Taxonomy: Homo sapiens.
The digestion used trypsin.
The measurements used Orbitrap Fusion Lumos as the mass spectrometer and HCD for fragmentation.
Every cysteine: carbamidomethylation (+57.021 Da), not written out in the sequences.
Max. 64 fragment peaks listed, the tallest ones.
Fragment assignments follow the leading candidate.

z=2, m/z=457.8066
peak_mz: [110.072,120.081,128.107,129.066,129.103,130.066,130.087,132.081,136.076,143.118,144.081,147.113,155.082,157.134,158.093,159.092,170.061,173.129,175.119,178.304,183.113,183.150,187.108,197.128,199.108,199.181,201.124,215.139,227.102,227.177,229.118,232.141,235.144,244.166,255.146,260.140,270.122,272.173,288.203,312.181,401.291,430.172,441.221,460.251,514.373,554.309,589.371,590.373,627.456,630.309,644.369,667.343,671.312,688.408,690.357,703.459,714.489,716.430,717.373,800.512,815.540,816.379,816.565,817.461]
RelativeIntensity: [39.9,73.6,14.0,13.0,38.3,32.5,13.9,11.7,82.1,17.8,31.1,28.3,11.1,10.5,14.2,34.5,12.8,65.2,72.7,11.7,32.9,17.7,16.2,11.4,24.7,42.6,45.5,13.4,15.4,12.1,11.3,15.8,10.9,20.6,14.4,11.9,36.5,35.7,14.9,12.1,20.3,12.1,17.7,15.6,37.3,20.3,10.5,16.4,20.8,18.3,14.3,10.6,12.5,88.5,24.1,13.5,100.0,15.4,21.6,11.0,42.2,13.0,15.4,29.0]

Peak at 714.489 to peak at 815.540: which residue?
Subtraction gives 101.051, which matches the residue mass of threonine (T) (101.048).

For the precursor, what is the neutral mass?
The m/z less the proton mass (1.00728), all multiplied by 2, is 913.599 Da.

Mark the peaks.
y1+ +R 175.119, y2+ +I 288.203, y3+ +L 401.291, y4+ +I 514.373, y5+ +L 627.456, y6+ +S 714.489, y7+ +T 815.540, b2+ +VT 201.124, y1-NH3+ 158.093, b2-H2O+ 183.113, a2+ 173.129

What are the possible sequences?
VTSLILIR 0.99